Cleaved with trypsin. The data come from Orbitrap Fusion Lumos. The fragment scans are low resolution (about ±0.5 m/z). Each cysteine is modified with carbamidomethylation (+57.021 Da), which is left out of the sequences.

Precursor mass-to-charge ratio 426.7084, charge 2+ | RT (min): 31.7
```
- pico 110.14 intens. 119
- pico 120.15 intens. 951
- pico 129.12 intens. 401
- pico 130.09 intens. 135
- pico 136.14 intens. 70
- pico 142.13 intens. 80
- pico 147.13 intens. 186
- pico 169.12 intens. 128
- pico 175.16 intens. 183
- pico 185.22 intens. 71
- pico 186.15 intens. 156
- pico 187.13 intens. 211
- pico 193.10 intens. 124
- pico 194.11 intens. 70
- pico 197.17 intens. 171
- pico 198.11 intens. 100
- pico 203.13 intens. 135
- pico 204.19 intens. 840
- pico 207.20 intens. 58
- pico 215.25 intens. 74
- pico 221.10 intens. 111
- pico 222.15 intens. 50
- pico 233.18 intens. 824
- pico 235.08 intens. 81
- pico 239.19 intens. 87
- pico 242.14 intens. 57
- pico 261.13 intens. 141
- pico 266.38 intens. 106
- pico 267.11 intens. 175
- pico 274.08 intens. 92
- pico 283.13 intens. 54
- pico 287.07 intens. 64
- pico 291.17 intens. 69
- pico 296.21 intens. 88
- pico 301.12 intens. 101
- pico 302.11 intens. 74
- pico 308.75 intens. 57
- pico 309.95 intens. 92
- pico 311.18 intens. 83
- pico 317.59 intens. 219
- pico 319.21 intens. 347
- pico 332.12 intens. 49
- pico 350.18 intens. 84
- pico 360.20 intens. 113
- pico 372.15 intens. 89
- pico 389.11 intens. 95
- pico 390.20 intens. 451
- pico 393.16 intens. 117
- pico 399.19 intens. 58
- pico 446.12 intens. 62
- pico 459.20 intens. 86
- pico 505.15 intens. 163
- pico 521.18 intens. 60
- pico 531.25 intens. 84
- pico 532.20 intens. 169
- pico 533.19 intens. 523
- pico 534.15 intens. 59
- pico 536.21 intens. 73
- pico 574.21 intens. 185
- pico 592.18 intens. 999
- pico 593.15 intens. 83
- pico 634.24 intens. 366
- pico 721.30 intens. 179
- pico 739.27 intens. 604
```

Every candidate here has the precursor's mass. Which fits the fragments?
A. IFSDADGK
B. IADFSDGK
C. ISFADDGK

A, i.e. IFSDADGK. Counting the matched b and y ions gives 10 for A, 7 for B and 6 for C.

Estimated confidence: almost certain, 99%
Interpreted peaks:
592.18  y(6)
120.15  imm(F)
204.19  y(2)
233.18  a(2)
739.27  y(7)
390.20  y(4)
129.12  y(1)-H2O
319.21  y(3)
147.13  y(1)
574.21  y(6)-H2O
721.30  y(7)-H2O
505.15  y(5)
186.15  y(2)-H2O
261.13  b(2)
301.12  y(3)-H2O
372.15  y(4)-H2O
593.15  y(6) M+1